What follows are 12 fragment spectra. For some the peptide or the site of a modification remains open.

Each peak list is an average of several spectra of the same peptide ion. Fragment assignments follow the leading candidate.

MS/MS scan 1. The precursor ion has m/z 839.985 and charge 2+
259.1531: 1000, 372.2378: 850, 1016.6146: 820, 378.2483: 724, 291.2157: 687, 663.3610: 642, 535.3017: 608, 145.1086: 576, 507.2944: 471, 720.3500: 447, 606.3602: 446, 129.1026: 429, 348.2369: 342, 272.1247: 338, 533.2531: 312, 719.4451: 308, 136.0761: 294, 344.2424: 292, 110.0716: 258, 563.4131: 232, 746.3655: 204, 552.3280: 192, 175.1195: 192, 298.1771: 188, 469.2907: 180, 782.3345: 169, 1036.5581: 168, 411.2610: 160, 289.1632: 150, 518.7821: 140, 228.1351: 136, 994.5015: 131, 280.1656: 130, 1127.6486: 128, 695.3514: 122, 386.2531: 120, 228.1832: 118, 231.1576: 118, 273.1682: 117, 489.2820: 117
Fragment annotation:
259.15  b1
372.24  b2
1016.61  y8
378.25  y2
291.22  y1
663.36  b4
535.30  b3
145.11  whole tag
507.29  y3
606.36  y4
719.45  y5
136.08  Imm-Y
344.24  a2
298.18  PTV internal
411.26  PTVI internal
280.17  PTV-H2O internal
1127.65  y9-NH3
231.16  a1
489.28  y3-H2O
Best match: (itraq4)-NIYQPTVIVESK(itraq4) (secure, 99%)

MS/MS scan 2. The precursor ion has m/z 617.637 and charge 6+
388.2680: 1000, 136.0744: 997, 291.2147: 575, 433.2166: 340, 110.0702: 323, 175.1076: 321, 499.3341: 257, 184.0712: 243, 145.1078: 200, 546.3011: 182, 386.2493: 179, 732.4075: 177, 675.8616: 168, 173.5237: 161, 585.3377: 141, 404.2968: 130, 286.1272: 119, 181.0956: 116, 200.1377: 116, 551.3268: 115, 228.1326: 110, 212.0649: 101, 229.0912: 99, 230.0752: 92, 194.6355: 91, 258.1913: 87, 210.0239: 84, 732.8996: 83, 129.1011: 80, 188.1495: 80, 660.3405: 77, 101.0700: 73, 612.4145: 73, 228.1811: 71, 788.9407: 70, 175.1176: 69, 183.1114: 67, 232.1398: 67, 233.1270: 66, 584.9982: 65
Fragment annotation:
388.27  y2
136.07  Imm-Y
291.21  y1
433.22  b3
110.07  Imm-H
145.11  whole tag
546.30  b4
200.14  NL-CO internal
551.33  y3
228.13  NL internal
229.09  NN internal
230.08  ND internal
194.64  y2++
660.34  b5
101.07  Imm-Q
232.14  b1
Best match: (itraq4)-SSNLNDNNNNNLNGTTGLHPYYPTQVYYPK(itraq4) (uncertain, 60%)

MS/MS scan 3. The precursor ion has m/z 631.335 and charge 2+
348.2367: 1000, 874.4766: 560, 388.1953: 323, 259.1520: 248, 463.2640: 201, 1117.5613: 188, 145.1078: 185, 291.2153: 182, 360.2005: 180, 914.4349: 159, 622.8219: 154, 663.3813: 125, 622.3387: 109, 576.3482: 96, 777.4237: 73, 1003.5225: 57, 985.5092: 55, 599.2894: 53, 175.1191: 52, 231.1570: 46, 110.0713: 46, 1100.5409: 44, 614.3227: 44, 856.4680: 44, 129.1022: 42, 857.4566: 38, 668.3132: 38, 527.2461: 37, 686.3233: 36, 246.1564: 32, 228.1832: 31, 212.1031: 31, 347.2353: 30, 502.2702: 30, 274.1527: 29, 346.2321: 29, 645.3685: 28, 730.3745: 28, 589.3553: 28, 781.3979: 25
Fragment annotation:
348.24  y2
874.48  y7
388.20  b2
259.15  b1
463.26  y3
145.11  whole tag
291.22  y1
360.20  a2
914.43  b7
622.82  prec-NH3++
663.38  y5
576.35  y4
777.42  y6
1003.52  y8
985.51  y8-H2O
599.29  b4
231.16  a1
856.47  y7-H2O
857.46  y7-NH3
668.31  b5-H2O
527.25  PNSLD internal
686.32  b5
212.10  PN internal
645.37  y5-H2O
781.40  b6-H2O
Best match: (itraq4)-NEPNSLDGK(itraq4) (secure, 99%)
From protein: Serine-repeat antigen protein 5 (SERA5, Q9TY95); Position in protein: 693-701

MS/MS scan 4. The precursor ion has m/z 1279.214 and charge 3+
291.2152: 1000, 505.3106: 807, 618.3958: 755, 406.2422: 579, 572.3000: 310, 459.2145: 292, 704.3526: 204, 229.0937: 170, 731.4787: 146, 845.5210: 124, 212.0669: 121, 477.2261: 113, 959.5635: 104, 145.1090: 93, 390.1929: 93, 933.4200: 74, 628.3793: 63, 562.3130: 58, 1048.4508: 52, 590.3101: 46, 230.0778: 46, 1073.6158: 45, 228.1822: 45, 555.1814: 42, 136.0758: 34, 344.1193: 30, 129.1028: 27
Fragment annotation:
291.22  y1
505.31  y3
618.40  y4
406.24  y2
572.30  b4-H2O
459.21  b3-H2O
704.35  b5
229.09  NN internal
731.48  y5
845.52  y6
477.23  b3
959.56  y7
145.11  whole tag
390.19  b2
933.42  b7
562.31  a4
1048.45  b8
590.31  b4
230.08  ND internal
1073.62  y8
344.12  NND internal
Best match: (itraq4)-MNSINNDDDNNNNDDNNNNDNNNNNNIIVDK(itraq4) (probable, 90%)

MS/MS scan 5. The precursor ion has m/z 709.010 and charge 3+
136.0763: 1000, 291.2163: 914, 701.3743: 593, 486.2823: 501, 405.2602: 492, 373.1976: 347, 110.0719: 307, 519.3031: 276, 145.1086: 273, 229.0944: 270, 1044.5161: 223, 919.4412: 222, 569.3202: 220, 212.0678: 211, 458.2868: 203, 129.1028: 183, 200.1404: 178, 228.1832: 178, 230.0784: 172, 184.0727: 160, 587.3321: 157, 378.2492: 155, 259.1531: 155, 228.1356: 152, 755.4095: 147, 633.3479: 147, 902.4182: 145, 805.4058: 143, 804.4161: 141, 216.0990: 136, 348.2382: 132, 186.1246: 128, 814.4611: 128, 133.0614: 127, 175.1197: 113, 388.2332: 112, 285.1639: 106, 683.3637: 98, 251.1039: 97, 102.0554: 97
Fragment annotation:
136.08  Imm-Y
291.22  y1
701.37  b5
486.28  b3
405.26  y2
373.20  b2
519.30  y3
145.11  whole tag
229.09  NN internal
1044.52  b8
569.32  b4-H2O
458.29  a3
200.14  NI-CO internal
587.33  b4
259.15  b1
228.14  NI internal
633.35  y4
805.41  y6 13C
804.42  y6
216.10  TN internal
814.46  b6
388.23  y2-NH3
683.36  b5-H2O
Best match: (itraq4)-NNITNIDDYNGNNNNK(itraq4) (secure, 99%)

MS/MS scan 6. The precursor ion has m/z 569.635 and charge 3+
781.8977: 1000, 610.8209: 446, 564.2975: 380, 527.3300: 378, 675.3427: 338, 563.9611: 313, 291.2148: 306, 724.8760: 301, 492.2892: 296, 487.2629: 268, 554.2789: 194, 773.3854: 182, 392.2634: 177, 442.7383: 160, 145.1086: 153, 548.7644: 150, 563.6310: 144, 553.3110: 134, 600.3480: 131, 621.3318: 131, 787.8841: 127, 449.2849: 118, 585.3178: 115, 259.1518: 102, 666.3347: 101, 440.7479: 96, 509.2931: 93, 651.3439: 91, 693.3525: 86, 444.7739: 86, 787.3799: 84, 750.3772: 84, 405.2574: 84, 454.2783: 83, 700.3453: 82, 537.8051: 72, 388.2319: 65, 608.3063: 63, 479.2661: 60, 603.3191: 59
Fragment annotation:
610.82  y9++
564.30  prec-NH3+++ 13C
675.34  y10++
563.96  prec-NH3+++
291.21  y1
724.88  y11++
492.29  y3
487.26  b3
554.28  y8++
145.11  whole tag
563.63  prec-H2O+++
600.35  b4
621.33  y4
259.15  b1
666.33  y10-H2O++
750.38  y5
405.26  y2
388.23  y2-NH3
608.31  b9++
479.27  b7++
603.32  y4-H2O
Best match: (itraq4)-NVELSNREESNK(itraq4) (secure, 99%)

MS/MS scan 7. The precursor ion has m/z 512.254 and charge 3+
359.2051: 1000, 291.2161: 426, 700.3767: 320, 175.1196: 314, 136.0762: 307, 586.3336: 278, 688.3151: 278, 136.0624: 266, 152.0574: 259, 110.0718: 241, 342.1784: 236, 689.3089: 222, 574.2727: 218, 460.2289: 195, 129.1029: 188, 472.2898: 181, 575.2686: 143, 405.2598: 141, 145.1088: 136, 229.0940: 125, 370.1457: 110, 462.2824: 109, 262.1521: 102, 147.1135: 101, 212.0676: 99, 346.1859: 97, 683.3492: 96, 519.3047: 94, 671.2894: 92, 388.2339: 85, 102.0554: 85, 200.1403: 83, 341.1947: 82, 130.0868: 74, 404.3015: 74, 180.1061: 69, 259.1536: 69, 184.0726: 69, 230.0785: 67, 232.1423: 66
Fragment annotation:
359.21  y3
700.38  y6
175.12  y1
586.33  y5
688.32  b5
342.18  y3-NH3
689.31  b5 13C
574.27  b4
460.23  b3
472.29  y4
575.27  b4 13C
145.11  whole tag
229.09  NN internal
262.15  y2
346.19  b2
683.35  y6-NH3
671.29  b5-NH3
341.19  y3-H2O
180.11  y3++
232.14  b1
Best match: (itraq4)-SNNNNFNNIPSR (secure, 99%)

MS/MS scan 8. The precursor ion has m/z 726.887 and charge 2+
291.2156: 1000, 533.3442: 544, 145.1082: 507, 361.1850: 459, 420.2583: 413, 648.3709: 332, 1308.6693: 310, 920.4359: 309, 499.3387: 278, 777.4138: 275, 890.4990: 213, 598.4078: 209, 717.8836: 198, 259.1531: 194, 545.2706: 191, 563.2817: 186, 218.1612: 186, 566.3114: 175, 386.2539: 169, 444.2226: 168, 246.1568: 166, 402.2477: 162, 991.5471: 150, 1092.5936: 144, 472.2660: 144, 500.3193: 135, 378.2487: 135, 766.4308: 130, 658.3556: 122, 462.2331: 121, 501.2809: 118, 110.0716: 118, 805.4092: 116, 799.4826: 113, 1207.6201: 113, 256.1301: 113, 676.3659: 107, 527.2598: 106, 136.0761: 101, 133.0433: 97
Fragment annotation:
291.22  y1
533.34  y3
145.11  whole tag
361.19  b2
420.26  y2
648.37  y4
920.44  b7
777.41  y5
890.50  y6
717.88  prec-H2O++
545.27  b4-H2O
563.28  b4
218.16  a1
444.22  b3-H2O
246.16  b1
402.25  y2-H2O
991.55  y7
1092.59  y8
658.36  b5-H2O
462.23  b3
805.41  b6
1207.62  y9
676.37  b5
Best match: (itraq4)-TDTTLEDIEK(itraq4) (secure, 99%)

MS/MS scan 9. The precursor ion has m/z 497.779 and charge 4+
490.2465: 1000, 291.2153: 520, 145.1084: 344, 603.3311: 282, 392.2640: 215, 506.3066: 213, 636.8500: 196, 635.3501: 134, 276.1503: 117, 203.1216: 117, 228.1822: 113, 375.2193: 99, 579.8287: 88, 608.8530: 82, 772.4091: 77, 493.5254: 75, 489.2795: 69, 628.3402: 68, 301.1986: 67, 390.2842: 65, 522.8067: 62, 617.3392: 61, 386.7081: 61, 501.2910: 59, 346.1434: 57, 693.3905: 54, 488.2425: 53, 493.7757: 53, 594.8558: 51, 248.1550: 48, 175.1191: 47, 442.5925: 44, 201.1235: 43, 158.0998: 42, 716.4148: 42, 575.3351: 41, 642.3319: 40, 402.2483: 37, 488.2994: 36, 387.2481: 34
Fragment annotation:
490.25  b3
291.22  y1
145.11  whole tag
603.33  b4
392.26  y2
506.31  y3
636.85  y8++
635.35  y4
276.15  b1
375.22  b2
579.83  y7++
608.85  b8++
772.41  y5
493.53  prec-NH3++++
489.28  y3-NH3
628.34  y8-NH3++
522.81  y6++
617.34  y4-H2O
386.71  y5++
501.29  NNK(itraq4) internal
693.39  y9++
493.78  prec-NH3++++ 13C
248.16  a1
716.41  b5
575.34  a4
488.30  y3-H2O
387.25  NK(itraq4) internal
Best match: (itraq4)-MVDIINNK(itraq4)HENTK(itraq4) (secure, 99%)

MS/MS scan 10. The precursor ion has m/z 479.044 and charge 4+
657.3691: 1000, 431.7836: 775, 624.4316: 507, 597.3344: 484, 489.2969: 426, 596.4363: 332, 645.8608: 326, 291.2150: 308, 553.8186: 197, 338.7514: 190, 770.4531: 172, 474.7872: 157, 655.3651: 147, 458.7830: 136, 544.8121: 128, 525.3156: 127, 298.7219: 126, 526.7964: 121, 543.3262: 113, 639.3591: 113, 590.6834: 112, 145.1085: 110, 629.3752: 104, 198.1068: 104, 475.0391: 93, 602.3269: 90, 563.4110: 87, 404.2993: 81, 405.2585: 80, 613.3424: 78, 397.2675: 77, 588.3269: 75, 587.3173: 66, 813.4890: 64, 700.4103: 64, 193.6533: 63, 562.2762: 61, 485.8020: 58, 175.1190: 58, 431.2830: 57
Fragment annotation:
431.78  y5++
624.43  b4
596.44  a4
291.22  y1
338.75  y3++
474.79  prec-NH3++++
544.81  y7-NH3++
145.11  whole tag
475.04  prec-NH3++++ 13C
563.41  y2
397.27  b2-NH3
588.33  y8-NH3++
Best match: (itraq4)-RLPLPSENGEIK(itraq4)K(itraq4) (probable, 90%)

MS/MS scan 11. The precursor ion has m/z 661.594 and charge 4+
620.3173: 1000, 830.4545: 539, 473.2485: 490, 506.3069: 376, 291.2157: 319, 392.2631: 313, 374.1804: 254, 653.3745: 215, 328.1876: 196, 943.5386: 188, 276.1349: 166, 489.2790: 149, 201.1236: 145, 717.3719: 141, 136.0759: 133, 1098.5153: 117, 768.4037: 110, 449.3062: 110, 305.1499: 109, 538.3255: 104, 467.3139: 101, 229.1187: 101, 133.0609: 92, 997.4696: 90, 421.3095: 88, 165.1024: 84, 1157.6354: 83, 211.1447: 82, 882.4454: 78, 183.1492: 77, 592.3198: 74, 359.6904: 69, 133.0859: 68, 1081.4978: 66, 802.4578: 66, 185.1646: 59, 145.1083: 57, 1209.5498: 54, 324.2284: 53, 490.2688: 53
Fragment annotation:
620.32  b4
830.45  b6
473.25  b3
506.31  y3
291.22  y1
392.26  y2
374.18  b2
653.37  y4
328.19  LVD internal
943.54  b7
276.13  FQ internal
489.28  y3-NH3
201.12  DI-CO internal
717.37  b5
1098.52  y8
768.40  y5
538.33  PLLVD internal
229.12  DI internal
997.47  y7
1157.64  b9
211.14  PL internal
882.45  y6
183.15  PL-CO internal
592.32  a4
1081.50  y8-NH3
802.46  a6
145.11  whole tag
1209.55  y9-NH3
324.23  PLL internal
490.27  IFQT internal
Best match: (itraq4)-NDVFPLLVDIFQTDNDFNTK(itraq4) (secure, 99%)

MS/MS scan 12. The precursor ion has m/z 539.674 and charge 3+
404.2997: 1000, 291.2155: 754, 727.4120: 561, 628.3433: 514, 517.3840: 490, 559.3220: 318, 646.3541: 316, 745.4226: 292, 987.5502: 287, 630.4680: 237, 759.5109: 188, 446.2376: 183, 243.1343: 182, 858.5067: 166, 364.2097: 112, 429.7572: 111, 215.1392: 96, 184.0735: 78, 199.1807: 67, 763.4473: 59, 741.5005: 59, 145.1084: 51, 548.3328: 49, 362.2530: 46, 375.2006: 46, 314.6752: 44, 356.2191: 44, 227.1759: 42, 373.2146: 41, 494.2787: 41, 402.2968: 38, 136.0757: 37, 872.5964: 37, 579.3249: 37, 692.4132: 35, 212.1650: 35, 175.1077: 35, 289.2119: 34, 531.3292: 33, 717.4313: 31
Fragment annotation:
404.30  y2
291.22  y1
727.41  b6-H2O
628.34  b5-H2O
517.38  y3
559.32  b4
646.35  b5
745.42  b6
987.55  b8
630.47  y4
759.51  y5
446.24  b3
243.13  IE internal
858.51  b7
215.14  IE-CO internal
199.18  LL-CO internal
741.50  y5-H2O
145.11  whole tag
375.20  b2
356.22  IEL internal
227.18  LL internal
872.60  y6
531.33  a4
717.43  a6
Best match: (itraq4)-TEALSVIELLLK(itraq4) (secure, 99%)

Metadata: The sample was obtained from Plasmodium falciparum. The fragments were produced by HCD.